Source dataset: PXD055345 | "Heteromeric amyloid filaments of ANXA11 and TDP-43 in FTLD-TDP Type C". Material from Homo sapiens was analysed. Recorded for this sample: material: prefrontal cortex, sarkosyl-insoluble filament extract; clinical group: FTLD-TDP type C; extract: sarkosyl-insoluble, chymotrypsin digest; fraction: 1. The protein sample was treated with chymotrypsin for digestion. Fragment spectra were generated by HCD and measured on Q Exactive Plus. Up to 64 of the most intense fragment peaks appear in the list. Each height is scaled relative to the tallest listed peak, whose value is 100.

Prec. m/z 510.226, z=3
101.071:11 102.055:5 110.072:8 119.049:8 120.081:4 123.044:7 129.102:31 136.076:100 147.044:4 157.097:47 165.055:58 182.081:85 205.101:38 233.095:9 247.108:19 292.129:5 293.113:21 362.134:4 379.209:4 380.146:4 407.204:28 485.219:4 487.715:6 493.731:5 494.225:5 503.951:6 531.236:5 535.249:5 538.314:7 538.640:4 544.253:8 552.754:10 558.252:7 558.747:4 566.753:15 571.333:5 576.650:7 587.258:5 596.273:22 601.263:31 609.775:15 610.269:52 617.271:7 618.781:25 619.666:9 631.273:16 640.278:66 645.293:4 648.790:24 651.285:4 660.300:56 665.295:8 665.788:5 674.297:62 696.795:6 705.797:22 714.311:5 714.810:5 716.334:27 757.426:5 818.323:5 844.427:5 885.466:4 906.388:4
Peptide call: TMGRC[+57.0215]PDRSASQY - 99%
Modifications: carbamidomethylation on C5
Theoretical neutral mass: 1527.6558 Da
Intensity explained: 53%
Cleavages seen: 8 of 12
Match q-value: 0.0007
Species: Homo sapiens
Measured neutral mass: 1527.656 Da
Termini: one end was not made by the enzyme
Identified fragments:
- 182.081: y1
- 648.790: y11^2+
- 714.311: y12^2+
- 233.095: b2
- 818.323: b7
- 487.715: b8^2+
- 531.236: b9^2+
- 566.753: b10^2+
- 610.269: b11^2+
- 674.297: b12^2+
- 292.129: y2-H2O
- 293.113: y2-NH3
- 380.146: y3-NH3
- 906.388: y8-NH3
- 640.278: y11-NH3^2+
- 705.797: y12-NH3^2+
- 601.263: b11-H2O^2+
- 665.295: b12-H2O^2+
- 665.788: b12-NH3^2+
- 205.101: a2
- 101.071: Q immonium
- 136.076: Y immonium
- 714.810: y12^2+ isotope